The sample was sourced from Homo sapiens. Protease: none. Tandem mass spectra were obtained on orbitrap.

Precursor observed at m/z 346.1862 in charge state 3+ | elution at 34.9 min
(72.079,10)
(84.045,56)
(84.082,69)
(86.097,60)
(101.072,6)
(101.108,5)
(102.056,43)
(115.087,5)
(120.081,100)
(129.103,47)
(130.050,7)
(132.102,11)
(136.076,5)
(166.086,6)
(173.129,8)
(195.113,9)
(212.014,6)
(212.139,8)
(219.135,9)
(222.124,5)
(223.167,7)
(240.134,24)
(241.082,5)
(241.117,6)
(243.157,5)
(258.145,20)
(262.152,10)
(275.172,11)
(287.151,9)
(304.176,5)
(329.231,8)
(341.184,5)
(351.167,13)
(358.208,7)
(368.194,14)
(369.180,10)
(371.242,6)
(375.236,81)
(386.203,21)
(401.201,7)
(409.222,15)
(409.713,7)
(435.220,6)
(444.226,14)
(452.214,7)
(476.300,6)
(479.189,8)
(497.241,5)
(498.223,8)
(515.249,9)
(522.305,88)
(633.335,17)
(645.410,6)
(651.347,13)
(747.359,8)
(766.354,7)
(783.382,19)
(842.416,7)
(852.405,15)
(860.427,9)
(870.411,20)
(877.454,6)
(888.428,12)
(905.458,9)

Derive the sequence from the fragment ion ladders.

Precursor: m/z 346.1862; charge: 3+; neutral mass: 1035.537 Da.

The y ladder begins at 19.018 (water plus a proton) and is read from the C-terminus:
y1 132.102: +113.084 = L/I
y2 219.135: +87.033 = S
y3 375.236: +156.101 = R
y4 522.305: +147.069 = F
y5 651.347: +129.042 = E
Taking the last y ion from MH+ leaves 385.20 = an unresolved gap

b ions, from the N-terminus, starting at a proton (1.007):
b2 258.145: +257.138 = a gap that could be E + K, or R + T
b3 386.203: +128.058 = Q
b4 515.249: +129.046 = E
b 905.458: +390.209 = an unresolved gap
From the last b ion to the whole peptide (MH+, less water): 113.08 = L/I

The steps fix {257.138}QEFRSL, where a mass stands for residues that they leave open. L = Leu or Ile.

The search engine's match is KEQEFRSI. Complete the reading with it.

- KE: calculated 257.138, observed 257.138
Calculated mass 1035.535 Da; observed 1035.537 Da.

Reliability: 0.99
Explained peaks: E-18 immonium 84.045, K-17 immonium 84.082, L/I immonium 86.097, Q immonium 101.072, a1 101.108, E immonium 102.056, F immonium 120.081, y1 132.102, y2 219.135, b2-18 240.134, b2-17 241.117, b2 258.145, internal FR 304.176, a3 358.208, b3-18 368.194, b3-17 369.180, y3 375.236, b3 386.203, b6-17^2 401.201, b6^2 409.713, b7-18^2 444.226, b4-18 497.241, b4-17 498.223, b4 515.249, y4 522.305, y5-18 633.335, y5 651.347, a7 877.454, b7-17 888.428, b7 905.458